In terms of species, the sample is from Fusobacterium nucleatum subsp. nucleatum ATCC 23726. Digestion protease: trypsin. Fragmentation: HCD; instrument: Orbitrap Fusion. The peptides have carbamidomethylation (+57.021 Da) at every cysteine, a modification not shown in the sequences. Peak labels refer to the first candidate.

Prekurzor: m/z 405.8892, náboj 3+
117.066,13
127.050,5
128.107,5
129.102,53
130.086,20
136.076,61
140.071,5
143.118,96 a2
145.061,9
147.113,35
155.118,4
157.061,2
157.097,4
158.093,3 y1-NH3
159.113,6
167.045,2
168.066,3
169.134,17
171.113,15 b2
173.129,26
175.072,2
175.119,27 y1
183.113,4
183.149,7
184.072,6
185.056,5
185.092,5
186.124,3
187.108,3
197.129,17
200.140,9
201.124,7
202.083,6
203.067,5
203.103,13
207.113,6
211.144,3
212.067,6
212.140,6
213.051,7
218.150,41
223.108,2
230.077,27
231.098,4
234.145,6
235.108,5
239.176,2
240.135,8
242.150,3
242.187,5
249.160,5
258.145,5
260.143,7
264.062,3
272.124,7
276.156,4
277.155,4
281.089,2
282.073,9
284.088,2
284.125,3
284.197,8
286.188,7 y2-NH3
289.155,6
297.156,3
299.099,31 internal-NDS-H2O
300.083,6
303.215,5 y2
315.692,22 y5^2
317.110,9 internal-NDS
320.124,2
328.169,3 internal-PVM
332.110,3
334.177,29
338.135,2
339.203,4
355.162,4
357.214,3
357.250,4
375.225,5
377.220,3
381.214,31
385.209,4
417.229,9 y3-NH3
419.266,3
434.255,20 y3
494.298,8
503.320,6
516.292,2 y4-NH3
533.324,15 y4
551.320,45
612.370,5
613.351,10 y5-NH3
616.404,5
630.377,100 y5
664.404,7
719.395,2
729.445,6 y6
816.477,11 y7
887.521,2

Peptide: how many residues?
The peptide is 11 residues long.

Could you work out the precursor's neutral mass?
1214.646 Da [(m/z − 1.00728) × 3].

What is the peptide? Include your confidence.
GINDSVPVMKR (near certain, 99%)
Likely interfering peptide: GSLGLYAK [z=2] - 145.061 is b2, 147.113 is y1, 218.150 is y2, 258.145 is b3, 381.214 is y3, 494.298 is y4, 551.320 is y5, 664.404 is y6